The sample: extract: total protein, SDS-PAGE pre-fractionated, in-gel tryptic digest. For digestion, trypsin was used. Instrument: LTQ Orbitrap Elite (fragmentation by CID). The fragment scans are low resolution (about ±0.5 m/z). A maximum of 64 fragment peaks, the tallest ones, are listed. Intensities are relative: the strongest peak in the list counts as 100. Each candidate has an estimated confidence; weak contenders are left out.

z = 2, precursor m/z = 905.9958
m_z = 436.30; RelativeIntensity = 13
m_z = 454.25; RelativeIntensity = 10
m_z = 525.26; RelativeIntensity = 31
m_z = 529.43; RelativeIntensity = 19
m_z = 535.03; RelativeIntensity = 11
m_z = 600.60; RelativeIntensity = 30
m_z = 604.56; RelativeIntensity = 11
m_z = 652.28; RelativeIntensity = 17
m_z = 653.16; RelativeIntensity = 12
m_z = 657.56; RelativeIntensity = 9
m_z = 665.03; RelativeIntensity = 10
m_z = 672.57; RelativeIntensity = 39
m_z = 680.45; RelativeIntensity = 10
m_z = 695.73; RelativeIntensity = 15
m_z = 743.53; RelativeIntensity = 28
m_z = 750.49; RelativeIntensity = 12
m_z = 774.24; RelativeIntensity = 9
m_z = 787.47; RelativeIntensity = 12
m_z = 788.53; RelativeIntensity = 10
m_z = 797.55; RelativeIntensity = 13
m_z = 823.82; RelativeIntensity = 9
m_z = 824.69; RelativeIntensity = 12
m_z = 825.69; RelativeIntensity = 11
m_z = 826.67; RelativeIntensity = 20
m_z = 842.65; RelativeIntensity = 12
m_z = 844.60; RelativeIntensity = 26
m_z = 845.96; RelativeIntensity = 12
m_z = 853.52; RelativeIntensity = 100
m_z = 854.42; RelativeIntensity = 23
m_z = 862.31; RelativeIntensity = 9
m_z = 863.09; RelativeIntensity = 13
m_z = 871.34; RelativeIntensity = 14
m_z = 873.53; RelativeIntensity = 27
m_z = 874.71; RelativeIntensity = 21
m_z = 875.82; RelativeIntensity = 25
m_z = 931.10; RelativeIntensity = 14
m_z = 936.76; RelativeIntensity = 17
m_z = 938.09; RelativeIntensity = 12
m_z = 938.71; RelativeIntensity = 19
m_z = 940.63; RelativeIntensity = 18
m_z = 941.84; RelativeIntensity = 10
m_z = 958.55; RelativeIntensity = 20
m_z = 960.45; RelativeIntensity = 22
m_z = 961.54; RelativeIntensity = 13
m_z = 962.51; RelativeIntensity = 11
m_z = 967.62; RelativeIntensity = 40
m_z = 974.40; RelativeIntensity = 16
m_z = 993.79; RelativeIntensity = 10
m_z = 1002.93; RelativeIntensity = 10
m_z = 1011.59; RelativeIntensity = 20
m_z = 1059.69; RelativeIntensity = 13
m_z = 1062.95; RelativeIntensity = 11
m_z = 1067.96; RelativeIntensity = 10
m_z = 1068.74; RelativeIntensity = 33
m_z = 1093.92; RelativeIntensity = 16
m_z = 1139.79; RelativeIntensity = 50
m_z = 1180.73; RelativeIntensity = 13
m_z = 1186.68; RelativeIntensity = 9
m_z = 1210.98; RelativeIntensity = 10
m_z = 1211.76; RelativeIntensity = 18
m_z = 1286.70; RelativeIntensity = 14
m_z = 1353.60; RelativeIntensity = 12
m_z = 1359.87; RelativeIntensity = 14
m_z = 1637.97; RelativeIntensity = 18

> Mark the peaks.
| m/z | ion |
|---|---|
| 529.43 | y5 |
| 600.60 | y6 +A |
| 853.52 | y9 +PGV |
| 967.62 | y10 +N |
| 1068.74 | y11 +T |
| 535.03 | y11^2 |
| 1139.79 | y12 +A |
| 1286.70 | y13 +F |
| 454.25 | b5 |
| 525.26 | b6 +A |
| 672.57 | b7 +F |
| 743.53 | b8 +A |
| 844.60 | b9 +T |
| 958.55 | b10 +N |
| 1211.76 | b13 +PGV |
| 436.30 | b5-H2O |
| 826.67 | b9-H2O |
| 940.63 | b10-H2O |
| 854.42 | y9+i |

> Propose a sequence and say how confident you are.
[-17.0265]-QAVTAAFATNPGVAAGLIR
P(correct): 0.99

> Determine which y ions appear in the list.
y5, y6, y9, y10, y11, y12 and y13.

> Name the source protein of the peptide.
Peroxidase (LOC123147832, A0A3B6RHZ0, Triticum aestivum), residues 48 to 66.